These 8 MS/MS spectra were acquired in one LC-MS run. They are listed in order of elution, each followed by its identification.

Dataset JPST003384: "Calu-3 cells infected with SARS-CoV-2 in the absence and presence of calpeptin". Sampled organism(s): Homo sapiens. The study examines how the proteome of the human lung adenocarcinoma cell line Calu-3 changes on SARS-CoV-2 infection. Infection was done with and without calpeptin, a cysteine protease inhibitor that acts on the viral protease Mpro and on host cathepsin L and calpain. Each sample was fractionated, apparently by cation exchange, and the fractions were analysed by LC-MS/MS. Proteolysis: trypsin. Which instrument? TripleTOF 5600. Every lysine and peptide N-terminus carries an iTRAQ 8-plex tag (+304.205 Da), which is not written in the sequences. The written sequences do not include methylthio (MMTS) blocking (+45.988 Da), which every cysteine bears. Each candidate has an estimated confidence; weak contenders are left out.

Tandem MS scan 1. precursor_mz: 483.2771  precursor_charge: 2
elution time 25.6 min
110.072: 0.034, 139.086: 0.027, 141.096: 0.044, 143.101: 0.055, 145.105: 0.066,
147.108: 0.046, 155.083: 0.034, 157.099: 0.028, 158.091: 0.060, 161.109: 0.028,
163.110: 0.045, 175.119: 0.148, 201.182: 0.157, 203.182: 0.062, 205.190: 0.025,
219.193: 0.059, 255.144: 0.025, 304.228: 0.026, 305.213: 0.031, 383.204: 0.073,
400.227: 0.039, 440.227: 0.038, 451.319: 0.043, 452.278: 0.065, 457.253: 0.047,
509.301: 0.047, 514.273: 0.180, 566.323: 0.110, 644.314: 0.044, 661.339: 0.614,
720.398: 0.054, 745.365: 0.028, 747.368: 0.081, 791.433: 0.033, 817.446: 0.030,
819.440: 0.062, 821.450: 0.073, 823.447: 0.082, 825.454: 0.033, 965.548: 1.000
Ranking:
1) FGGPGAR 99%
PTMs: only the fixed ones; Calculated monoisotopic mass: 964.5397 Da; Protein's organism: Homo sapiens; Order not fixed by the main ion series: P4-G5
Annotated peaks: y1-NH3 = 158.09 | y1 = 175.12 | whole tag = 305.21 | y4-NH3 = 383.20 | y4 = 400.23 | y5-NH3 = 440.23 | b1 = 452.28 | y5 = 457.25 | b2 = 509.30 | y6 = 514.27 | b3 = 566.32 | b5 = 720.40 | b6 = 791.43 | precursor = 965.55

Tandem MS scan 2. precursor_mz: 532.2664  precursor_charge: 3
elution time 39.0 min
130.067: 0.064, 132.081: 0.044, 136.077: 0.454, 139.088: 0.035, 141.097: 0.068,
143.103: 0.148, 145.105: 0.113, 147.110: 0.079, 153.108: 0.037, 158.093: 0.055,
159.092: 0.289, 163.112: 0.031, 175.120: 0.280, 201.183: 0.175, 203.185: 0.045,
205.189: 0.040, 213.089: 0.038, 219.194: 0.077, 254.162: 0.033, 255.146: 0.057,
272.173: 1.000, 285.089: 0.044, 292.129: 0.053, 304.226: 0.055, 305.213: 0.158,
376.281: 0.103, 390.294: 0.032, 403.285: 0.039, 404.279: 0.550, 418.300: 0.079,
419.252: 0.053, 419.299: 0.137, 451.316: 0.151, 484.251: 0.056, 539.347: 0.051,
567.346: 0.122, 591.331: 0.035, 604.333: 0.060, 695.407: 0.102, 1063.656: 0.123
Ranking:
1) VYQWDDPDPR 99%
PTMs: only the fixed ones; Calculated monoisotopic mass: 1593.7730 Da; Protein's organism: Homo sapiens; Order not fixed by the main ion series: W4-D6, P7-D8
Annotated peaks: imm(Y) = 136.08 | y1-NH3 = 158.09 | imm(W) = 159.09 | y1 = 175.12 | internal-DP = 213.09 | y2-H2O = 254.16 | y2-NH3 = 255.15 | y2 = 272.17 | internal-YQ = 292.13 | whole tag = 305.21 | b1 = 404.28 | y4 = 484.25 | a2 = 539.35 | b2 = 567.35 | b3 = 695.41

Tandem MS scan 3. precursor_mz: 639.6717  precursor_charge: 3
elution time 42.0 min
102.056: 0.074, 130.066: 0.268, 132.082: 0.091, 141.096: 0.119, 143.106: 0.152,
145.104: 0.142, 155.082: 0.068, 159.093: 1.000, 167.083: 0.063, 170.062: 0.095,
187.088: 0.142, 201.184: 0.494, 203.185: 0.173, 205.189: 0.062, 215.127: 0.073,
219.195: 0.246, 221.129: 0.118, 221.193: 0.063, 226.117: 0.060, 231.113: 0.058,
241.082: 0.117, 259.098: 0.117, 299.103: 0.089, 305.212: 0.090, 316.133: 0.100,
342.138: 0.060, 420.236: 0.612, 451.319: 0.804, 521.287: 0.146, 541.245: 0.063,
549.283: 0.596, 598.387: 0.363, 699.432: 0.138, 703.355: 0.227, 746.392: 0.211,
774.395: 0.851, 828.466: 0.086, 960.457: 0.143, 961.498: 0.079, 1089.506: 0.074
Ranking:
1) DEPGAWEETFK 90%
PTMs: only the fixed ones; Calculated monoisotopic mass: 1915.9777 Da; Protein's organism: Homo sapiens; Order not fixed by the main ion series: P3-G4
Annotated peaks: imm(E) = 102.06 | internal-PG = 155.08 | imm(W) = 159.09 | internal-PGA = 226.12 | whole tag = 305.21 | b1 = 420.24 | y1 = 451.32 | a2 = 521.29 | b2 = 549.28 | y2 = 598.39 | y3 = 699.43 | b4 = 703.36 | a5 = 746.39 | b5 = 774.40 | y4 = 828.47 | b6 = 960.46 | b7 = 1089.51

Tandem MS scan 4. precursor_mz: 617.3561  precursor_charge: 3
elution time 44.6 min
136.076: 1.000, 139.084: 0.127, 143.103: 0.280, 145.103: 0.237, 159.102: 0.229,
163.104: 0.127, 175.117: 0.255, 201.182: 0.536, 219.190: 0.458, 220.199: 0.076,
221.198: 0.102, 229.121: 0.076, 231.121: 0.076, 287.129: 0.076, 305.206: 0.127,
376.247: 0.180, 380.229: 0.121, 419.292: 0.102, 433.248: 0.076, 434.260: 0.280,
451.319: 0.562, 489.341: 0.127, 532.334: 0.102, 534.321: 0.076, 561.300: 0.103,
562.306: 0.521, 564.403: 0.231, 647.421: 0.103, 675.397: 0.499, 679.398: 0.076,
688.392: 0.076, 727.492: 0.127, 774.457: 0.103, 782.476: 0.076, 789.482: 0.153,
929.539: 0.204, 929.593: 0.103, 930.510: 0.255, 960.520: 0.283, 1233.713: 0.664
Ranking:
1) EQIVEGYYLK 99%
PTMs: only the fixed ones; Calculated monoisotopic mass: 1849.0447 Da; Protein's organism: Homo sapiens; Order not fixed by the main ion series: E5-G6
Annotated peaks: imm(Y) = 136.08 | b1 = 434.26 | y1 = 451.32 | a2 = 534.32 | b2 = 562.31 | y2 = 564.40 | b3 = 675.40 | b4 = 774.46 | y5-NH3 = 930.51 | b6 = 960.52

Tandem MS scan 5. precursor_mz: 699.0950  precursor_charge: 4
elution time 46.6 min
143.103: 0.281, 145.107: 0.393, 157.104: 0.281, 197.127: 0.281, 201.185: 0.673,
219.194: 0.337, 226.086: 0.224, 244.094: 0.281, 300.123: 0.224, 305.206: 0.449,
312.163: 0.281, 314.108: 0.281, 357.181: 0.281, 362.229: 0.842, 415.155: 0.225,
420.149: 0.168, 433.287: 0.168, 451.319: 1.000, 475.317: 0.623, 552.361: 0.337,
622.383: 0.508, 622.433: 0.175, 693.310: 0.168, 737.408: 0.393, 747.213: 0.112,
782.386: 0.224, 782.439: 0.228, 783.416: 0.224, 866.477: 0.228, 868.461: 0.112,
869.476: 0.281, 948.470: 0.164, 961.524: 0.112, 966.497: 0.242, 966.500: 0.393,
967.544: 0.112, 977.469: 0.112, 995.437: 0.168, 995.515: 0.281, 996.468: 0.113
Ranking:
1) GLFDEEM(+15.99)NEILTDPSDDTK 90%
PTMs: oxidation on M7; Calculated monoisotopic mass: 2792.3523 Da; Protein's organism: Homo sapiens; Order not fixed by the main ion series: E5-D13, P14-D17
Annotated peaks: b1 = 362.23 | y1 = 451.32 | b2 = 475.32 | y2 = 552.36 | b3 = 622.38 | b4 = 737.41 | y6 = 966.50 | b6-H2O = 977.47

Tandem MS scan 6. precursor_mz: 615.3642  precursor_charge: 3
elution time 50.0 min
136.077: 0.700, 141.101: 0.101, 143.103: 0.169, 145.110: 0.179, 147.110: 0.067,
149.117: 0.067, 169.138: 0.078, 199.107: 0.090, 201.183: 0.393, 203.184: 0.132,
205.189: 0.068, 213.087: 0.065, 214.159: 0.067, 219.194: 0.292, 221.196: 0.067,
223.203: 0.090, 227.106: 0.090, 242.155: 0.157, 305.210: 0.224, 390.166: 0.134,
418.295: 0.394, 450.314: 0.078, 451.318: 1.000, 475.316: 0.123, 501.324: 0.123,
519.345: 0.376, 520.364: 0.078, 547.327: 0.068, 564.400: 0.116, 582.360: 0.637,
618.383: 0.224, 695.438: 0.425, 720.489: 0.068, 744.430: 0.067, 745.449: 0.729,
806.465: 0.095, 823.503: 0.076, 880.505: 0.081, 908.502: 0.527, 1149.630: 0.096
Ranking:
1) LTPEYLQLMK 99%
PTMs: only the fixed ones; Calculated monoisotopic mass: 1843.0739 Da; Protein's organism: Homo sapiens; Order not fixed by the main ion series: P3-E4
Annotated peaks: imm(Y) = 136.08 | internal-TP = 199.11 | whole tag = 305.21 | internal-PEY = 390.17 | b1 = 418.30 | y1 = 451.32 | b2-H2O = 501.32 | b2 = 519.35 | y2 = 582.36 | y3 = 695.44 | b4 = 745.45 | y4-NH3 = 806.47 | y4 = 823.50 | a5 = 880.51 | b5 = 908.50 | b7 = 1149.63

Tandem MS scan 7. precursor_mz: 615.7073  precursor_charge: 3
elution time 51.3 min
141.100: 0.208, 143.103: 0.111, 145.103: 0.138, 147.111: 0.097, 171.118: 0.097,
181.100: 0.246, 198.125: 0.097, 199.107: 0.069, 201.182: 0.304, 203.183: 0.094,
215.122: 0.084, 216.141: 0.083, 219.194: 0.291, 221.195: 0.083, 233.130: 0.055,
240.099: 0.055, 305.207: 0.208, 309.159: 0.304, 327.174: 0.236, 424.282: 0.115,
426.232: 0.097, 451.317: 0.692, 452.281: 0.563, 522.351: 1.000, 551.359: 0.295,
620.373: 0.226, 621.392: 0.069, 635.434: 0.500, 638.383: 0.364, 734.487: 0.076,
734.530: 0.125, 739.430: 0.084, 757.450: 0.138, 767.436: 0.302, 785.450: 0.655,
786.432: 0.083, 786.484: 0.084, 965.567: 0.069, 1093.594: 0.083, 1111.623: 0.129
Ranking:
1) FVSFPTQVLAK 99%
PTMs: only the fixed ones; Calculated monoisotopic mass: 1844.1021 Da; Protein's organism: Homo sapiens; Order not fixed by the main ion series: P5-Q7
Annotated peaks: internal-PT = 199.11 | a1 = 424.28 | internal-PTQV = 426.23 | y1 = 451.32 | b1 = 452.28 | y2 = 522.35 | b2 = 551.36 | b3-H2O = 620.37 | y3 = 635.43 | b3 = 638.38 | a4 = 757.45 | b4-H2O = 767.44 | b4 = 785.45 | b7-H2O = 1093.59 | b7 = 1111.62

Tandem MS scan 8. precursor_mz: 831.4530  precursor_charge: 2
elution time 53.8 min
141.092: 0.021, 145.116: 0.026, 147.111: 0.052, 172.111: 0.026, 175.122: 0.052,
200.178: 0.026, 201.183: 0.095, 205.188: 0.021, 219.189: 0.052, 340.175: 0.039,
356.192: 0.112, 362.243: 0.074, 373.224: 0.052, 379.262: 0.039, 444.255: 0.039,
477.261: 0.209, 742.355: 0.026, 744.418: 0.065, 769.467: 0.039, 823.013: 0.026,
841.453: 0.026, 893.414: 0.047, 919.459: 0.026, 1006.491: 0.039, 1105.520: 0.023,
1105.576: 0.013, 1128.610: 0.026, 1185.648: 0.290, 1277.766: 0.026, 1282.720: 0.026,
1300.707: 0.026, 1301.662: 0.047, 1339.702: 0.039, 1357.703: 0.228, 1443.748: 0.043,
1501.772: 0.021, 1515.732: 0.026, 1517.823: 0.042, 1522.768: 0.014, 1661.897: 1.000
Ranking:
1) GDGPICLVLAPTR 99%
PTMs: only the fixed ones; Calculated monoisotopic mass: 1660.8947 Da; Order not fixed by the main ion series: G1-D2, P4-I5, P11-T12
Annotated peaks: y1 = 175.12 | y3-NH3 = 356.19 | y3 = 373.22 | y4 = 444.26 | b2 = 477.26 | b5 = 744.42 | b6 = 893.41 | b7 = 1006.49 | b8 = 1105.58 | y10 = 1128.61 | y11 = 1185.65 | precursor = 1661.90